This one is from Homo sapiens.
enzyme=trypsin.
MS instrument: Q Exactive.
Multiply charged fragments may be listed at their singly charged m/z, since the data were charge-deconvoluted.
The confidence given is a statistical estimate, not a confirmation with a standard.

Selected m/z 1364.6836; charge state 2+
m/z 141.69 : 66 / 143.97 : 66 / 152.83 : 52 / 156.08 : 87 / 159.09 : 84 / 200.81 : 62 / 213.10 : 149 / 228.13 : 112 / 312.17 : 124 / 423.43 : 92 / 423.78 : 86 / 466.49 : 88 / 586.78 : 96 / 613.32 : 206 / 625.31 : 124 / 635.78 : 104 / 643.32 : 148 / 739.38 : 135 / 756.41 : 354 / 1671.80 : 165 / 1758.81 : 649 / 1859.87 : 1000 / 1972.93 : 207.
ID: INTQWLLTSGTTEANAWK(succ)STLVGH, 40%
Observed mass: 2727.353 Da
Marked peaks: [(156.08, "y1"), (213.10, "y2"), (312.17, "y3"), (613.32, "y6"), (1671.80, "y15"), (1758.81, "y16"), (1859.87, "y17"), (1972.93, "y18"), (228.13, "b2"), (643.32, "b5"), (756.41, "b6"), (625.31, "b5-H2O"), (739.38, "b6-NH3"), (159.09, "immonium W")]